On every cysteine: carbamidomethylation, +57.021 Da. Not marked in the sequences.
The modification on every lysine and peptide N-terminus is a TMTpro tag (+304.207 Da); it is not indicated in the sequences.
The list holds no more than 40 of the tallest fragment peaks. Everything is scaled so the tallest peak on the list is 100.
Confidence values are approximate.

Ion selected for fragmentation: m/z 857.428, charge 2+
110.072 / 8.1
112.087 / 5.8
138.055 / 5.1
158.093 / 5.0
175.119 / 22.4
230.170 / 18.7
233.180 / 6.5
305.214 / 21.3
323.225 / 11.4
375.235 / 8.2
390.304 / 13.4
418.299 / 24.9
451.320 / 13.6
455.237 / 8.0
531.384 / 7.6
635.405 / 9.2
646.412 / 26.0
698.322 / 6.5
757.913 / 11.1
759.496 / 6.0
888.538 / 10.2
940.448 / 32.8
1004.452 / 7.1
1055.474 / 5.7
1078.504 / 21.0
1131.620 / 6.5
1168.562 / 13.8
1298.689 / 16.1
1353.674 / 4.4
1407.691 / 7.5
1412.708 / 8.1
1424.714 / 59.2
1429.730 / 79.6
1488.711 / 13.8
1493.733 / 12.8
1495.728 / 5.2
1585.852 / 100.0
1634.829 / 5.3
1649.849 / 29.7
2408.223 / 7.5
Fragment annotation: y1 +R = 175.119, b1 +L = 418.299, b2 +L = 531.384, b3 +D = 646.412, b4 +L = 759.496, b5 +E = 888.538, b7 +NE = 1131.620, y1-NH3 = 158.093, y8-CH4SO = 1004.452, a1 = 390.304, imm. R-NH3 = 112.087, intact tag = 305.214
Proposed sequence: LLDLENENM(ox)M(ox)R
Chance of being right: 99%
Theoretical neutral mass: 1712.8398 Da | Explained intensity: 23% | Backbone bonds with an ion: 7 of 10 | Protein match: Formin-like protein 3 (FMNL3, Q8IVF7) | Residues: 412-422 | Protein's organism: Homo sapiens | Observed mass: 1712.841 Da

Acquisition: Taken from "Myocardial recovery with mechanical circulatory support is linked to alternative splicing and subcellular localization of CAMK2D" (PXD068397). Material from Homo sapiens was analysed. Cleavage enzyme: trypsin. MS used: Q Exactive HF-X. The software merged each recognised isotope cluster into one peak at charge 1.